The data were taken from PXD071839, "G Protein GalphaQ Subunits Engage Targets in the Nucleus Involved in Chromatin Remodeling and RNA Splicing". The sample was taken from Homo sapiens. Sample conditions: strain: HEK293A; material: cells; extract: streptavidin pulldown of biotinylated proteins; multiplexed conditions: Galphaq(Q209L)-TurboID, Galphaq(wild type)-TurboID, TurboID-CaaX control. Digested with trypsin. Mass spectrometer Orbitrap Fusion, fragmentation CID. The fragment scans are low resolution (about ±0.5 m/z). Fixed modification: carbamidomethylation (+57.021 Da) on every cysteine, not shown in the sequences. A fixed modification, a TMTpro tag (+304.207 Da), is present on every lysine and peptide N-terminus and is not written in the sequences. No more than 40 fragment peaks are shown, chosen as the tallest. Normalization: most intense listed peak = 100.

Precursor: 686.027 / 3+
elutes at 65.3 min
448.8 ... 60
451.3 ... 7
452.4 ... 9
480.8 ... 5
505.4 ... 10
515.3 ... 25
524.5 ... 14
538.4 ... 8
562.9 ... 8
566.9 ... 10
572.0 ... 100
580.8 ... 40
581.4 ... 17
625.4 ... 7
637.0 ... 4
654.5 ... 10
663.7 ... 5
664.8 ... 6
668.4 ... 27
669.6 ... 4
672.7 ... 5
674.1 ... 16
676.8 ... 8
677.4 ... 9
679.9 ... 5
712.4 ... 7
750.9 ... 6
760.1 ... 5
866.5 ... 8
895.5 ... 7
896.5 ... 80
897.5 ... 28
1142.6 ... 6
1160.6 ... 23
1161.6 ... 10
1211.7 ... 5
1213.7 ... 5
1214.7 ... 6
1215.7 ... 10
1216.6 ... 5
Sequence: SHSATN[Deamidated]GSIPSSSSK
Reliability: 90%
Chemical formula: C73[13C]14H144N20[15N]4O32
Explained intensity: 71%
Cleavages seen: 8 of 14
Taxon: Homo sapiens
Residues whose order the peaks leave open: S1-N6, P10-S11
Fragment assignments: y6++ 448.8; y1 451.3; b6++ 452.4; b7++ 480.8; y7++ 505.4; b8-H2O++ 515.3; b8++ 524.5; y2 538.4; b9-H2O++ 572.0; b9++ 580.8; y3 625.4; b11++ 672.7; b13-H2O++ 750.9; b13++ 760.1; y6 896.5; y6 M+1 897.5; b9-H2O 1142.6; b9 1160.6; b9 M+1 1161.6